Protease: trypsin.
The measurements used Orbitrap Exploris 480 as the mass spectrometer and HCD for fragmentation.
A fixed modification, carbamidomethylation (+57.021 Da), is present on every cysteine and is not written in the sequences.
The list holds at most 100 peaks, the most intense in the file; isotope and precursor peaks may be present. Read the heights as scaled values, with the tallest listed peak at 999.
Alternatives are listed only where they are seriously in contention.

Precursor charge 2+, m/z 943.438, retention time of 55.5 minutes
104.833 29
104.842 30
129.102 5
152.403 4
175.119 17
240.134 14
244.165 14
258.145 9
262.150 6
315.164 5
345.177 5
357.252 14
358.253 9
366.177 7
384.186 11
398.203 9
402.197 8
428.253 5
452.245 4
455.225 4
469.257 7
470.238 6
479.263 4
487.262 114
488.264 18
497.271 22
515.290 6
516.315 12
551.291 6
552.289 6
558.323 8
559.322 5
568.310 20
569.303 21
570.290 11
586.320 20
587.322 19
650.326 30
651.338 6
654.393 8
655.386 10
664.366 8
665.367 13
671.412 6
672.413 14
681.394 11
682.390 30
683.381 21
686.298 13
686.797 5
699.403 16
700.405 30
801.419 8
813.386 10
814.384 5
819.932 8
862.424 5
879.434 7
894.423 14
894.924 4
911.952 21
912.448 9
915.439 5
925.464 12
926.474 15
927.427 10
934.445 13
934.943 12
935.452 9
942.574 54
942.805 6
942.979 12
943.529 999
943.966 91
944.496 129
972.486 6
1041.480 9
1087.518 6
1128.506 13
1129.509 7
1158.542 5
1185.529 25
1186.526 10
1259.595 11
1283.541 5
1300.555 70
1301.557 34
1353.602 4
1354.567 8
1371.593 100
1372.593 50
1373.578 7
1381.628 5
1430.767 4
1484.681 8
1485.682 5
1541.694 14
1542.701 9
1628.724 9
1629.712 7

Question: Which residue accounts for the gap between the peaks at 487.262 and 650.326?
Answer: The residue mass of tyrosine (Y) is 163.063, which matches the gap of 163.064.

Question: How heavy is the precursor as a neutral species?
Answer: First m/z − 1.00728, then × 2: 1884.861 Da.

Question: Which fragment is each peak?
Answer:
* 175.119 = y1 +R
* 262.150 = y2 +S
* 487.262 = y4 +PQ
* 650.326 = y5 +Y
* 813.386 = y6 +Y
* 927.427 = y7 +N
* 1041.480 = y8 +N
* 1128.506 = y9 +S
* 1185.529 = y10 +G
* 1300.555 = y11 +N[Deamidated]
* 1371.593 = y12 +A
* 686.298 = y12^2+
* 1484.681 = y13 +I
* 1541.694 = y14 +G
* 1628.724 = y15 +S
* 258.145 = b3 +GTV
* 345.177 = b4 +S
* 402.197 = b5 +G
* 586.320 = b7 +IA
* 469.257 = y4-18
* 470.238 = y4-17
* 1283.541 = y11-17
* 1354.567 = y12-17
* 240.134 = b3-18
* 384.186 = b5-18
* 497.271 = b6-18
* 568.310 = b7-18
* 558.323 = a7
* 488.264 = y4 isotope
* 559.322 = a7 isotope
* 686.797 = y12^2+ isotope
* 814.384 = y6 isotope
* 1129.509 = y9 isotope
* 1186.526 = y10 isotope
* 1301.557 = y11 isotope
* 1372.593 = y12 isotope
* 1485.682 = y13 isotope
* 1542.701 = y14 isotope

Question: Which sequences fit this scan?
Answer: GTVSGIAN[Deamidated]GSNNYYPQSR
Confidence in the match: 99%
Next best: none in contention

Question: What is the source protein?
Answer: TonB dependent receptor (BILFYP9_04245, A0A6N2X520, Bacteroides intestinalis), residues 1028 to 1045; the same sequence is also encoded elsewhere (other genes: 4).

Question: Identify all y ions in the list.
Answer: y1, y2, y4, y5, y6, y7, y8, y9, y10, y11, y12, y13, y14 and y15.